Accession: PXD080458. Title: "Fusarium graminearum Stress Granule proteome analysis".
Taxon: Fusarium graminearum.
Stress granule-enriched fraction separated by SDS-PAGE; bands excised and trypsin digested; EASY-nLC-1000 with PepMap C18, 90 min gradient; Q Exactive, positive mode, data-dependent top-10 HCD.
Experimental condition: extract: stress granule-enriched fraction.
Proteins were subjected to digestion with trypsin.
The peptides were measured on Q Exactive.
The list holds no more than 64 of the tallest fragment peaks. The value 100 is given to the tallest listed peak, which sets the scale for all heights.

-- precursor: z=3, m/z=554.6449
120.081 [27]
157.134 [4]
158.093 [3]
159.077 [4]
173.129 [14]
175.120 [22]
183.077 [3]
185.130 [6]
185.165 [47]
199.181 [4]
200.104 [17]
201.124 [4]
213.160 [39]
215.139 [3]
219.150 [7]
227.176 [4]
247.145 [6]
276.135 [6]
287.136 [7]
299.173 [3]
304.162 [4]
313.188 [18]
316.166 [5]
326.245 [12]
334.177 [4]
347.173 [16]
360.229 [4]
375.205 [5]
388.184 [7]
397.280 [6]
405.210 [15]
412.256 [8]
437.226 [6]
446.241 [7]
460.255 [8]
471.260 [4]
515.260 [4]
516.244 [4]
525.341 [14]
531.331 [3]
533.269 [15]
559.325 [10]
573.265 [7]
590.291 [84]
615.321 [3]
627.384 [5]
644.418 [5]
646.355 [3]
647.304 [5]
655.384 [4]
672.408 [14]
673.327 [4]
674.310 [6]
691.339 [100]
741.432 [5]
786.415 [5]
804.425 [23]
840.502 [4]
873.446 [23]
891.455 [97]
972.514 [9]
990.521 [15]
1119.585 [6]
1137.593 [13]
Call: VLIAQFVSLTGQTER
Reliability: 99%
Modified residues: none
Calculated mass: 1660.9148 Da
Bonds covered: 13 of 14
Protein match: Defective in cullin neddylation protein (FUG_LOCUS477400, A0A4E9EHT8)
Protein positions: 11-25
Neutral mass: 1660.913 Da
Order not shown by the fragments: V1-L2
Matched peaks:
immonium F	120.08
internal-IA-CO	157.13
y1-NH3	158.09
internal-TG	159.08
internal-SL-CO	173.13
y1	175.12
internal-IA	185.13
a2	185.17
internal-LI-CO	199.18
internal-AQ	200.10
internal-SL	201.12
b2	213.16
internal-LT	215.14
internal-FV-CO	219.15
internal-LI	227.18
internal-FV	247.15
internal-QF	276.14
y2-NH3	287.14
y2	304.16
internal-IAQ	313.19
internal-FVS-H2O	316.17
b3	326.25
internal-FVS	334.18
internal-AQF	347.17
internal-QFV	375.21
y3-NH3	388.18
b4	397.28
y3	405.21
y8-H2O 2+	437.23
internal-AQFV	446.24
internal-IAQF	460.26
y4-H2O	515.26
y4-NH3	516.24
b5	525.34
y4	533.27
y5-NH3	573.27
y5	590.29
a6	644.42
b6-NH3	655.38
b6	672.41
y6-H2O	673.33
y6-NH3	674.31
y6	691.34
y7-H2O	786.42
y7	804.43
b8-H2O	840.50
y8-H2O	873.45
y8	891.46
y9-H2O	972.51
y9	990.52
y10-H2O	1119.59
y10	1137.59